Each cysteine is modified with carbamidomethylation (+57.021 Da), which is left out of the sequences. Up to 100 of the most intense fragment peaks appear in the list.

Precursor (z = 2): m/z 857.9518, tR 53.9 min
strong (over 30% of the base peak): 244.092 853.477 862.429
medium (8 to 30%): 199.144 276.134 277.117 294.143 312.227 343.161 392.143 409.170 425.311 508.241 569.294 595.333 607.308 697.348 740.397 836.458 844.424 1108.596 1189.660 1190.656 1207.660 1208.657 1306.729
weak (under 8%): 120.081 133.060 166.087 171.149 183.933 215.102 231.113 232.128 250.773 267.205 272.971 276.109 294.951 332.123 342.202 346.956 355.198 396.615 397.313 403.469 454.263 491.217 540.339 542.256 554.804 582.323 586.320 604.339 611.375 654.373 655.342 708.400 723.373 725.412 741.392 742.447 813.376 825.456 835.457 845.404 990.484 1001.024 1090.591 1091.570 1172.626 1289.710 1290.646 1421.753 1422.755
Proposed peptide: VVIIDANQPGTVVDQF, probability 99%
Monoisotopic mass: 1713.8938 Da | Precursor error: -2.7 ppm | Explained intensity: 81% | Protein: C-Jun-amino-terminal kinase-interacting protein 3 (MAPK8IP3, Q9UPT6) | Order not fixed by the main ion series: P9-T11
Ion assignments: 862.43: y8, 853.48: b8, 244.09: int(DQ), 312.23: b3, 199.14: b2, 409.17: y3, 343.16: int(VDQ), 836.46: b8-NH3, 294.14: y2, 508.24: y4, 392.14: y3-NH3, 569.29: int(PGTVVD), 276.13: y2-H2O, 277.12: y2-NH3, 1190.66: b12-H2O+i, 844.42: y8-H2O, 425.31: b4, 1208.66: b12+i, 1207.66: b12, 1306.73: b13, 607.31: y5, 1108.60: b11, 1189.66: b12-H2O, 725.41: b7, 611.38: b6, 540.34: b5, 1091.57: b11-NH3, 1090.59: b11-H2O, 491.22: y4-NH3, 215.10: int(VD), 454.26: int(PGTVV), 845.40: y8-NH3, 1289.71: b13-NH3, 171.15: a2, 342.20: int(IID), 990.48: y9, 708.40: b7-NH3, 1422.76: b14+i, 1421.75: b14, 835.46: b8-H2O, 120.08: immonium F, 397.31: a4, 355.20: int(PGTV), 166.09: y1

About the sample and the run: The sample was taken from Homo sapiens. How were the ions fragmented? By HCD.